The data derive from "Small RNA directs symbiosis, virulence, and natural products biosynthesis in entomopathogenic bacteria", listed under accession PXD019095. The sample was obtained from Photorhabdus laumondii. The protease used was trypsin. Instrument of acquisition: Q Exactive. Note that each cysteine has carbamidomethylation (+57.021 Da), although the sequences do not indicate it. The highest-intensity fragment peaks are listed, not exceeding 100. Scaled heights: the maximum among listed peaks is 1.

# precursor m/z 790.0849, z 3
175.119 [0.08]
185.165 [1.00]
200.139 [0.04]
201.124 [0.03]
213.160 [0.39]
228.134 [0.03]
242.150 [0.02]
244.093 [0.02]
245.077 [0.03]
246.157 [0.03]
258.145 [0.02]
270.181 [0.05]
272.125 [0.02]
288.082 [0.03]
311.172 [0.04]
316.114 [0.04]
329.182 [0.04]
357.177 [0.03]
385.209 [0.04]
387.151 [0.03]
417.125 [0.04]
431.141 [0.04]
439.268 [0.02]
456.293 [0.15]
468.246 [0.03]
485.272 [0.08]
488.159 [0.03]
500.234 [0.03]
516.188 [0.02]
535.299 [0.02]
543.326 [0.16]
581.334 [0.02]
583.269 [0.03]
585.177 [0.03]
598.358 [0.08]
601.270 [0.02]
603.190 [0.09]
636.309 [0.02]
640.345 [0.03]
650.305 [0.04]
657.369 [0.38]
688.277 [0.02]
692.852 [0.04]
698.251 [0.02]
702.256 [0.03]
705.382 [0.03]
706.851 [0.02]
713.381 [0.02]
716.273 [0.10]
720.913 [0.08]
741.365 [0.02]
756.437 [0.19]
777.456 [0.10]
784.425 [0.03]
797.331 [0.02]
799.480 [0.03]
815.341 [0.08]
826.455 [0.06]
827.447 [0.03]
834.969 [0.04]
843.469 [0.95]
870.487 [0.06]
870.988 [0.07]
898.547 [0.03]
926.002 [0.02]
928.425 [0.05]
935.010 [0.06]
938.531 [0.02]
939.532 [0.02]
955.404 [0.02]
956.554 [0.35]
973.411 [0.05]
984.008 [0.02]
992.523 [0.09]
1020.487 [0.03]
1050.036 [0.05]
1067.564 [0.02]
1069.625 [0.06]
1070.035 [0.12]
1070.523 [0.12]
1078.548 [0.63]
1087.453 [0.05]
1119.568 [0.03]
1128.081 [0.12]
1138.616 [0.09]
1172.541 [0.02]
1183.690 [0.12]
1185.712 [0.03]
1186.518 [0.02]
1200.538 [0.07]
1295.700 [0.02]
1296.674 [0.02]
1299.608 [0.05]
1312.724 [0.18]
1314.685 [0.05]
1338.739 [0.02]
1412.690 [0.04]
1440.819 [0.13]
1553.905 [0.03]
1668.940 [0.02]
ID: IVGDDEADIKENLISVNSPIAR (secure)
Formula: C101H170N28O37 | Intensity explained: 82% | Cleavages seen: 20 of 21 | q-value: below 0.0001 | Source protein: Transcription elongation factor GreA (greA, A0A6L9JKE7) | Protein positions: 107-128 | Species: Photorhabdus laumondii | Residues the ladder does not order: P19-I20
Identified fragments: 175.119 -> y(1) | 185.165 -> a(2) | 200.139 -> internal NL-CO | 201.124 -> internal IS | 213.160 -> b(2) | 228.134 -> internal NL | 244.093 -> internal EN | 245.077 -> internal DE | 246.157 -> y(2) | 258.145 -> internal KE | 270.181 -> b(3) | 272.125 -> internal VGD | 288.082 -> internal GDD | 316.114 -> internal DEA | 357.177 -> internal ENL | 385.209 -> b(4) | 387.151 -> internal VGDD | 417.125 -> internal GDDE | 431.141 -> internal DDEA | 439.268 -> y(4)-NH3 | 456.293 -> y(4) | 485.272 -> internal IKEN | 500.234 -> b(5) | 543.326 -> y(5) | 640.345 -> y(6)-NH3 | 650.305 -> b(12)++ | 657.369 -> y(6) | 706.851 -> b(13)++ | 720.913 -> y(13)++ | 756.437 -> y(7) | 777.456 -> y(14)++ | 797.331 -> b(8)-H2O | 815.341 -> b(8) | 834.969 -> y(15)++ | 843.469 -> y(8) | 870.487 -> y(16)++ | 870.988 -> y(16)++ isotope | 926.002 -> y(17)-H2O++ | 928.425 -> b(9) | 935.010 -> y(17)++ | 939.532 -> y(9)-NH3 | 956.554 -> y(9) | 984.008 -> y(18)-NH3++ | 992.523 -> y(18)++ | 1050.036 -> y(19)++ | 1070.035 -> y(20)-NH3++ | 1070.523 -> y(20)-NH3++ isotope | 1078.548 -> y(20)++ | 1119.568 -> y(21)-NH3++ | 1128.081 -> y(21)++ | 1183.690 -> y(11) | 1295.700 -> y(12)-NH3 | 1299.608 -> b(12) | 1312.724 -> y(12) | 1412.690 -> b(13) | 1440.819 -> y(13) | 1553.905 -> y(14) | 1668.940 -> y(15)